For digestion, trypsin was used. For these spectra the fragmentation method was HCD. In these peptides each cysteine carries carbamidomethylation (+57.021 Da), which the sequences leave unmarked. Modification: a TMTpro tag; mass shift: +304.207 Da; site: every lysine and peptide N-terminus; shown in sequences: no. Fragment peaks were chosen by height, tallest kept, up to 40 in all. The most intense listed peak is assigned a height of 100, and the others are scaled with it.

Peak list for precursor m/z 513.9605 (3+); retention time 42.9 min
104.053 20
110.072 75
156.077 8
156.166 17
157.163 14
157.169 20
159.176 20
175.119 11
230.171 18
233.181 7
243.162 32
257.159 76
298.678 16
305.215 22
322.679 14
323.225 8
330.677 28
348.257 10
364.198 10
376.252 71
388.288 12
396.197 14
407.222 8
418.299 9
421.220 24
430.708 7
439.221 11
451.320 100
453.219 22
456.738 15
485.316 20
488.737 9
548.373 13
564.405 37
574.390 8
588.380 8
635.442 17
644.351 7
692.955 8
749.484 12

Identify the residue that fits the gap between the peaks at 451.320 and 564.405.
The residue mass of leucine or isoleucine (L/I) is 113.084, which matches the gap of 113.085.

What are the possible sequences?
#1 AHMM(+15.99)NAIK	95%

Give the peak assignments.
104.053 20 imm(M)
110.072 75 imm(H)
156.077 8 unknown
156.166 17 unknown
157.163 14 unknown
157.169 20 unknown
159.176 20 unknown
175.119 11 unknown
230.171 18 unknown
233.181 7 unknown
243.162 32 unknown
257.159 76 b2++
298.678 16 unknown
305.215 22 whole tag
322.679 14 b3++
323.225 8 unknown
330.677 28 unknown
348.257 10 a1
364.198 10 unknown
376.252 71 b1
388.288 12 unknown
396.197 14 b4++
407.222 8 unknown
418.299 9 unknown
421.220 24 unknown
430.708 7 unknown
439.221 11 unknown
451.320 100 y1
453.219 22 b5++
456.738 15 unknown
485.316 20 a2
488.737 9 b6++
548.373 13 unknown
564.405 37 y2
574.390 8 unknown
588.380 8 unknown
635.442 17 y3
644.351 7 b3
692.955 8 unknown
749.484 12 y4

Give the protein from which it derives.
Probable rRNA-processing protein EBP2 (EBNA1BP2, Q99848, Homo sapiens), residues 193 to 200.

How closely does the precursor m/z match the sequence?
The error is +2.5 ppm relative to the theoretical m/z of 513.9592.